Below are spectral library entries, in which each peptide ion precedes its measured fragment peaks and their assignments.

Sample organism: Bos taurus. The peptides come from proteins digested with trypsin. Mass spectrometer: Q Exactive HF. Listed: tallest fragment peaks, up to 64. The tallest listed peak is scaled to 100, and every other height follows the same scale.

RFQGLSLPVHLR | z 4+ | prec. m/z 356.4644
101.071 23 imm(Q)
110.072 13 imm(H)
117.091 8
123.117 8
129.103 8
143.094 12
143.118 14 GL-CO internal
147.474 4
156.078 5
169.133 22 PV-CO internal
171.113 6 GL internal
173.129 71 LS-CO internal
173.145 4
175.120 14 y1
176.980 4
197.129 9 PV internal
201.088 4
201.124 15 LS internal
207.197 4
213.135 8 y3++
216.123 9
216.622 14 b3++
226.119 8
238.217 13
243.145 15
245.131 4 b4++
250.154 53
258.145 5 GLS internal
259.153 5
276.182 8 a2
277.650 6
286.168 6 b2-H2O
287.152 4 b2-NH3
288.203 8 y2
296.276 5
303.197 5
304.177 31 b2
311.195 100 y5++
321.203 32
334.189 6 PVH internal
338.218 11
339.202 5
354.177 11
416.228 10
425.262 40 y3
432.235 12 b3
444.235 6
461.260 18 a4
467.262 6
471.256 15
472.230 25 b4-NH3
488.284 16
489.257 68 b4
496.073 4
524.334 18 y4
564.284 10
565.275 4
581.300 7
582.289 14
585.329 5
599.316 29
604.368 4
621.384 88 y5
821.494 8 y7
Match confidence: 99%

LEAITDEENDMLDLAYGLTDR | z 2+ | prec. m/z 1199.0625
175.119 26 y1
204.087 7
208.611 6
212.103 6
215.139 19 a2
243.134 65 b2
262.154 5
268.163 13
290.146 10 y2
296.157 6 b3-H2O
303.552 12
303.586 7
314.171 100 b3
328.620 6
391.193 28 y3
397.204 6
399.261 16
415.218 12 EAIT internal
475.166 7 TDEE internal
504.277 8 y4
512.233 7
530.244 6
561.298 64 y5
571.197 7
659.291 9
724.362 57 y6
754.360 6 b7-H2O
795.397 66 y7
908.483 53 y8
909.475 15
938.069 7
1023.506 54 y9
1130.466 9
1136.597 43 y10
1137.586 11
1267.653 32
1382.660 22 y12
1496.706 40 y13
1625.744 40 y14
1736.747 9
1754.776 18 y15
1869.816 33 y16
1870.788 10
1928.926 7
1952.838 8 y17-H2O
1970.866 66 y17
1971.835 29
Match confidence: 99%